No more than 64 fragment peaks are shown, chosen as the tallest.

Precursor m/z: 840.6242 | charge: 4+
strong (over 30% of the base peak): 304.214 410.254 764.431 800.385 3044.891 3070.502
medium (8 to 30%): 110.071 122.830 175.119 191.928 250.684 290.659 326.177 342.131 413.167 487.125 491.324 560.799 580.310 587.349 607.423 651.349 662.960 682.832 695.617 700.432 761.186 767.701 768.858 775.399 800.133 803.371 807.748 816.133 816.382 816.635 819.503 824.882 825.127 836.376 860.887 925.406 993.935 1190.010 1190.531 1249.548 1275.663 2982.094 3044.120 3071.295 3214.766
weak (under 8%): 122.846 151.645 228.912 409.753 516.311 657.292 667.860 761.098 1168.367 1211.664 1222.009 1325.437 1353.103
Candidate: [+304.2071]-M[+15.9949]QAIPEDAVHEDS[+79.9663]GDEDGEDPDK[+304.2071]R
ID confidence: near certain
Precursor error: -3.5 ppm
Share of listed intensity explained: 57%
Bond coverage: 10 of 23
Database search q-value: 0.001
Taxon: Mus musculus
Order not shown by the fragments: M1-Q2, P5-V9, H10-S13, G14-D15, E16-D17, G18-D20, P21-D22
Ion assignments:
y4++: 410.254
y2++: 304.214
b4: 764.431
Imm-H: 110.071
b4-CH4SO: 700.432
b3: 651.349
y7++: 560.799
prec-H3PO4++++ 13C2: 816.635
y4: 819.503
y15-H3PO4++: 993.935
int PED: 342.131
y2: 607.423
int PEDA: 413.167
y11++: 768.858
b2: 580.310
y20-H3PO4++: 1249.548
prec-H3PO4++++: 816.133
y1: 175.119
b3-CH4SO: 587.349
y15+++: 695.617
y13-H3PO4++: 860.887
b9: 1275.663
y9++: 682.832
y14-H3PO4++: 925.406
y12-H3PO4++: 803.371
prec-NH3++++: 836.376
prec-H3PO4++++ 13C: 816.382
b2-CH4SO: 516.311
b9-CH4SO: 1211.664
b20-H3PO4++: 1222.009

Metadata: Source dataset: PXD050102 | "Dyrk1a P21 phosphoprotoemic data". Sample species: Mus musculus. The sample: material: whole brain; time: postnatal day 21; extract: phosphopeptide immunoaffinity enrichment. Digestion enzyme: trypsin. Peptides were fragmented with HCD and the spectra were recorded on Orbitrap Fusion.